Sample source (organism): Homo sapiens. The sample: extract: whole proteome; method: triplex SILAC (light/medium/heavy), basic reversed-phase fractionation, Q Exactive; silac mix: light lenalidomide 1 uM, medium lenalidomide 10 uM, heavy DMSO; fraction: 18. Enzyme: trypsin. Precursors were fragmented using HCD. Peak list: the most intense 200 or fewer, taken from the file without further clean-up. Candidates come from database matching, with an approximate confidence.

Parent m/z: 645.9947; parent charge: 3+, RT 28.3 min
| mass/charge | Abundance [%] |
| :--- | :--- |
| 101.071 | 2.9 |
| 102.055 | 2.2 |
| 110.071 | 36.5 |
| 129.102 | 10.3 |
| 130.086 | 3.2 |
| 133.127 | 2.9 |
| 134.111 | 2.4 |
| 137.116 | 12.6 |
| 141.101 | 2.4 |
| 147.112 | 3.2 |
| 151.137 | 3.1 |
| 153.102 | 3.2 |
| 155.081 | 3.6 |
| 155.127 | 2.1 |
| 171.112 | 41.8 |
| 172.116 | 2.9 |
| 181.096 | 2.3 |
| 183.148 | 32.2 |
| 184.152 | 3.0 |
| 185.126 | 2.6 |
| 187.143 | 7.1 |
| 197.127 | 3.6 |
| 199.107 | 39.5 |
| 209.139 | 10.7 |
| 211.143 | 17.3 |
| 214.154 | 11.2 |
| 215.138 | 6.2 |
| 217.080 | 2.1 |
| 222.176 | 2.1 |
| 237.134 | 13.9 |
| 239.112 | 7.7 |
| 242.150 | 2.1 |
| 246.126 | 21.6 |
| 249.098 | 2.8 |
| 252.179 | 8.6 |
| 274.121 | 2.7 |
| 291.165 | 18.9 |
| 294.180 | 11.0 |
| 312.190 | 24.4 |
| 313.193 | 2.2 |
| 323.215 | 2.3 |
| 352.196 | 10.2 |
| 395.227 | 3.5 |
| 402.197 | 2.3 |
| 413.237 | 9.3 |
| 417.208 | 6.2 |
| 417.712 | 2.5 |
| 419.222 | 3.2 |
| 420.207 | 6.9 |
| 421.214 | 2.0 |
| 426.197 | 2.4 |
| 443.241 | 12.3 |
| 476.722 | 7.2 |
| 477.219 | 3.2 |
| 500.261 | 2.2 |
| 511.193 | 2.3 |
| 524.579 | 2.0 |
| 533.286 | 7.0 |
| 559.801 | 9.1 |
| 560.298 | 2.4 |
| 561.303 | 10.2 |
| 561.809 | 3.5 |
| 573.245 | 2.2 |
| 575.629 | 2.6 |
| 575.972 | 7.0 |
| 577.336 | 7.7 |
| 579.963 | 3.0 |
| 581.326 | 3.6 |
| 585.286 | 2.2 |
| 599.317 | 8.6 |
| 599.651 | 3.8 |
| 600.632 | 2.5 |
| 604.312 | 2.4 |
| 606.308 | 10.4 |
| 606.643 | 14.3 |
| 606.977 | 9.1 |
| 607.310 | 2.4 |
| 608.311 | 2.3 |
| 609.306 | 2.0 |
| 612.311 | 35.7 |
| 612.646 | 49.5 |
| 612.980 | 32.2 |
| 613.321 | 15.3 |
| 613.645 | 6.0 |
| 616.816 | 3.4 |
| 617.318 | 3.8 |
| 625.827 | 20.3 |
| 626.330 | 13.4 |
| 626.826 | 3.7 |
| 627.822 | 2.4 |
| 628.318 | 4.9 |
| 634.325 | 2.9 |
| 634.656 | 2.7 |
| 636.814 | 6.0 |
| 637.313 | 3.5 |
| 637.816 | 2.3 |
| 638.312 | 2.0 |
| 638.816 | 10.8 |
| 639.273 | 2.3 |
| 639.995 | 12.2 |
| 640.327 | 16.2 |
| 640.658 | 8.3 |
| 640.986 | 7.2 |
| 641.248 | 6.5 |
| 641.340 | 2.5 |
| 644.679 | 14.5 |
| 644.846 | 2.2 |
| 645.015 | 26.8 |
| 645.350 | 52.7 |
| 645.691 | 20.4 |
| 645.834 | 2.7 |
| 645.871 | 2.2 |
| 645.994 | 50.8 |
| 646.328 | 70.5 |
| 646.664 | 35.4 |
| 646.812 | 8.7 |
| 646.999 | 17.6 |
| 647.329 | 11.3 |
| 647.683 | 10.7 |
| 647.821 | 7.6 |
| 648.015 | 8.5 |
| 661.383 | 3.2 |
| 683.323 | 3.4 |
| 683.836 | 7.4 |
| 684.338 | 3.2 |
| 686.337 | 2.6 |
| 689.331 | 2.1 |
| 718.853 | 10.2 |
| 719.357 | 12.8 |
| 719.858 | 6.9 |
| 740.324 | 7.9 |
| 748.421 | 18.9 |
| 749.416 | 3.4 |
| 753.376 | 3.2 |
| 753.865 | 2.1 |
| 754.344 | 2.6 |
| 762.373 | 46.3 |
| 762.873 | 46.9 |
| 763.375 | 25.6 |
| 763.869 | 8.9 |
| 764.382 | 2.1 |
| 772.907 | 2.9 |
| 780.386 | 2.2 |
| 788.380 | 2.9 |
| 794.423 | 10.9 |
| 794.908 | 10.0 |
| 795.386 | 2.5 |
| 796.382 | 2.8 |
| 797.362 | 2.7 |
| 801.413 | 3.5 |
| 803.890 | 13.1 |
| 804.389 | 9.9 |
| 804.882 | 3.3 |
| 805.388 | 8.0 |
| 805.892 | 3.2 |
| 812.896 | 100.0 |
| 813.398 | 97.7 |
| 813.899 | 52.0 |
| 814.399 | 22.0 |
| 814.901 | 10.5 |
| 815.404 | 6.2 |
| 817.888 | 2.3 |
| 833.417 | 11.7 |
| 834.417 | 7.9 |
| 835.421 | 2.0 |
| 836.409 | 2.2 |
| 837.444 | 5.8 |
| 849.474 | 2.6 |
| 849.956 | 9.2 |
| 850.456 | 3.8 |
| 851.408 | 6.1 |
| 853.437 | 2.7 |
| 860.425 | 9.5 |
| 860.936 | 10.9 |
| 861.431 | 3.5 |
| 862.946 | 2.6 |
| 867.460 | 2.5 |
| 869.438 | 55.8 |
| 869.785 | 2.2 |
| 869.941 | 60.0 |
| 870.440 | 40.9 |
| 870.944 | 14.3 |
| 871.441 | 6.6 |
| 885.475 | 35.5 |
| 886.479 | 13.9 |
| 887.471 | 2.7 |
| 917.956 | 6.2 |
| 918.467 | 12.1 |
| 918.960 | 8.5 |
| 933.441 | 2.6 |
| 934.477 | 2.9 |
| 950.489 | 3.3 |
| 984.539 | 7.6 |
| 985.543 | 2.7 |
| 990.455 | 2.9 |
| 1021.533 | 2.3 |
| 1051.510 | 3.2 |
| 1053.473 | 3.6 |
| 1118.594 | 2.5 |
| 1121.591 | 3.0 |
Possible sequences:
  TPLTSADEHVHSKLEGSK - 99%
Elemental formula: C82H134N24O30
Backbone bonds with an ion: 15 of 17
Protein match: Centrosomal protein of 170 kDa (CEP170, Q5SW79)
Observed mass: 1934.962 Da
Peak assignments: E immonium 102.055, H immonium 110.071, y1-H2O 129.102, y1-NH3 130.086, y1 147.112, a2 171.112, a2 isotope 172.116, b2-H2O 181.096, internal PL-CO 183.148, internal PL-CO isotope 184.152, internal LT-CO 187.143, internal LT-H2O 197.127, b2 199.107, internal HV-CO 209.139, internal PL 211.143, internal LT 215.138, internal HV 237.134, y3 291.165, b3-H2O 294.180, b3 312.190, b3 isotope 313.193, b4-H2O 395.227, y4-H2O 402.197, b4 413.237, y4 420.207, y4 isotope 421.214, y8++ 443.241, b9++ 476.722, b9++ isotope 477.219, y5 533.286, y10++ 561.303, y10++ isotope 561.809, y16+++ 579.963, internal PLTSAD 585.286, y17+++ 612.311, y17+++ isotope 612.646, y17+++ 2nd isotope 612.980, y11-H2O++ 616.816, y11-NH3++ 617.318, y11++ 625.827, y11++ isotope 626.330, parent-H2O+++ 639.995, parent-NH3+++ 640.327, parent-NH3+++ isotope 640.658, parent+++ 645.994, parent+++ isotope 646.328, parent+++ 2nd isotope 646.664, parent+++ 3rd isotope 646.999, y6 661.383, b7 686.337, y13++ 718.853, y13++ isotope 719.357, y13++ 2nd isotope 719.858, y7 748.421, y14-H2O++ 753.376, y14-NH3++ 753.865, y14++ 762.373, y14++ isotope 762.873, y14++ 2nd isotope 763.375, b8-H2O 797.362, y15-H2O++ 803.890, y15-H2O++ isotope 804.389, y15++ 812.896, y15++ isotope 813.398, y15++ 2nd isotope 813.899, y15++ 3rd isotope 814.399, y16-H2O++ 860.425, y8-H2O 867.460, y16++ 869.438, y16++ isotope 869.941, y16++ 2nd isotope 870.440, y16++ 3rd isotope 870.944, y8 885.475, y8 isotope 886.479, y17++ 917.956, y9 984.539, y9 isotope 985.543, b10 1051.510, y10 1121.591